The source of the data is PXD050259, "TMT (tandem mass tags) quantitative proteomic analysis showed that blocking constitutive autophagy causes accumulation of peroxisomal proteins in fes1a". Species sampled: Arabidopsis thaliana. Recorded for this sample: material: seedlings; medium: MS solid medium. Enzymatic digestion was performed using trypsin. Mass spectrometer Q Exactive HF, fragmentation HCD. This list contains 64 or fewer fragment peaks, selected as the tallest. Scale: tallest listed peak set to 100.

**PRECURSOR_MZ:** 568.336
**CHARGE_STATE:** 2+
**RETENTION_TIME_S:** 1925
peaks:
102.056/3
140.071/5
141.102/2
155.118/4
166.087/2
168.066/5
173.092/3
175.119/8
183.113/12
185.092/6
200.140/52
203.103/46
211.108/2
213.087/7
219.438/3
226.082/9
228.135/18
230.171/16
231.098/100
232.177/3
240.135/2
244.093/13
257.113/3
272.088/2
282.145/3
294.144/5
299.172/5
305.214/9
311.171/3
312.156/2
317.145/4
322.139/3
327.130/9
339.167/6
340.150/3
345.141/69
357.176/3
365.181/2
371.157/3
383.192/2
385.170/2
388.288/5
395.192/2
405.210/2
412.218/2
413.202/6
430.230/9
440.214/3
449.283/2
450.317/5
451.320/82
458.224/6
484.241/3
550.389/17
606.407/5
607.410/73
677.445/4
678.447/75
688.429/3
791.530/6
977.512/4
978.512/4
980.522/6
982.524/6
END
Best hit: TENIAGVK[+304.2071]
Match probability: 99%
Mods: a TMTpro tag on K8
Theoretical neutral mass: 1134.6569 Da
Bond coverage: 6 of 7
Source protein: V-type proton ATPase subunit D (VHA-D, Q9XGM1)
Location: 100-107
Organism: Arabidopsis thaliana
Precursor neutral mass: 1134.657 Da
Residues the ladder does not order: T1-E2
Annotated peaks: 102.056 = imm. E, 200.140 = internal NI-28, 203.103 = a2, 213.087 = b2-18, 226.082 = internal EN-18, 228.135 = internal NI, 231.098 = b2, 244.093 = internal EN, 299.172 = internal NIA, 305.214 = intact tag, 317.145 = a3, 327.130 = b3-18, 339.167 = internal ENI-18, 345.141 = b3, 357.176 = internal ENI, 430.230 = a4, 440.214 = b4-18, 451.320 = y1, 458.224 = b4, 550.389 = y2, 607.410 = y3, 678.447 = y4, 791.530 = y5